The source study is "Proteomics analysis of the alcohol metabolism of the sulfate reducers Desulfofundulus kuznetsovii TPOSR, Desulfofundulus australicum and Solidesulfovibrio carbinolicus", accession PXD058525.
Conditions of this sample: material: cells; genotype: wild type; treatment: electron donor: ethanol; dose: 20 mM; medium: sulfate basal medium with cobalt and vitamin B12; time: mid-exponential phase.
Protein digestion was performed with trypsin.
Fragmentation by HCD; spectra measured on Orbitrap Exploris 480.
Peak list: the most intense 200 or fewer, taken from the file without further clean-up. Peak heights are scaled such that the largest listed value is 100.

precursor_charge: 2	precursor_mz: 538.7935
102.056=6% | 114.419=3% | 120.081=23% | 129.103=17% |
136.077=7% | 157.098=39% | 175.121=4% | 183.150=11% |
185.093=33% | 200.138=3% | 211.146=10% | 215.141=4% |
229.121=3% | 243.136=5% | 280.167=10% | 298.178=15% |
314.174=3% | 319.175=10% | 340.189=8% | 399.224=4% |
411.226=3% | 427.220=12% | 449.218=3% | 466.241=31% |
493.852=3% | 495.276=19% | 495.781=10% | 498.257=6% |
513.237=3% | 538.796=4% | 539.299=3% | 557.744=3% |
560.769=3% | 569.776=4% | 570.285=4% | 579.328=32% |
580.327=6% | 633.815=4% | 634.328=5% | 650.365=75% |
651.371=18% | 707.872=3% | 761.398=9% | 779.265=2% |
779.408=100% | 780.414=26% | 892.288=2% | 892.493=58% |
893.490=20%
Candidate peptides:
* SPLEALFGSR | 0.99
Mods: none; Mass error: +5.8 ppm; Explained intensity: 90%; Backbone bonds with an ion: 8 of 9; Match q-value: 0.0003; Precursor neutral mass: 1075.572 Da; Order taken from the database: G8-S9
Peak identities:
mz,ion
102.06,immonium E
120.08,immonium F
157.10,a2
175.12,y1
183.15,int PL-CO
185.09,b2
211.15,int PL
215.14,int LE-CO
243.14,int LE
280.17,b3-H2O
298.18,b3
314.17,int LEA
319.18,y3
340.19,int PLE
399.22,a4
411.23,int PLEA
427.22,b4
449.22,y4-NH3
466.24,y4
495.28,y9^2
495.78,y9^2 iso1
498.26,b5
538.80,p^2
539.30,p^2 iso1
579.33,y5
580.33,y5 iso1
650.37,y6
651.37,y6 iso1
761.40,y7-H2O
779.41,y7
780.41,y7 iso1
892.49,y8
893.49,y8 iso1